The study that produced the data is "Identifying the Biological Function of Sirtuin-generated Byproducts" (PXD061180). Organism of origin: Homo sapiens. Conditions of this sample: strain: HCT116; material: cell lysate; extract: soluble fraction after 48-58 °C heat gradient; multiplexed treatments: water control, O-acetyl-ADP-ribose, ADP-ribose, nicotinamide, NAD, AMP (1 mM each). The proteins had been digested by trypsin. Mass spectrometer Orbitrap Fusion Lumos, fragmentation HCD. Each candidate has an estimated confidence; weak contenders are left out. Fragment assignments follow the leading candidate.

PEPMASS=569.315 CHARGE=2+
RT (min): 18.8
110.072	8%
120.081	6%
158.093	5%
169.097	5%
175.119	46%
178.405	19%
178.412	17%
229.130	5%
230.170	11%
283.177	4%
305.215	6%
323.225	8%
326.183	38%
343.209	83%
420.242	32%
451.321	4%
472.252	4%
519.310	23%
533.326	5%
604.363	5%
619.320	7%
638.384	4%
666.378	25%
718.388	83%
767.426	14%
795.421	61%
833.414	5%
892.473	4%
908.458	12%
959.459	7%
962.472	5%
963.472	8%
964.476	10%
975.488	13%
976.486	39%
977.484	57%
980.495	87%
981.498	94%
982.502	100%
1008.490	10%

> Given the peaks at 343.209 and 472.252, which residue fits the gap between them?
gap=129.043; residue=glutamate (E); residue mass=129.043

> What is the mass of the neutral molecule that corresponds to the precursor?
Subtract 1.00728 from the m/z and multiply the result by 2: 1136.615 Da.

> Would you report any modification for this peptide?
Yes, it has a TMTpro tag on the N-terminus.

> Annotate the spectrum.
120.081 immonium F, 158.093 y1-NH3, 169.097 internal-PA, 175.119 y1, 229.130 y2-NH3, 305.215 cleaved tag, 326.183 y3-NH3, 343.209 y3, 420.242 b1, 472.252 y4, 519.310 b2, 619.320 y5, 638.384 a3, 666.378 b3, 718.388 y6, 767.426 a4, 795.421 b4, 892.473 b5

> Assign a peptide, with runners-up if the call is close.
#1 (+304.21)-DVFEPAR (99%)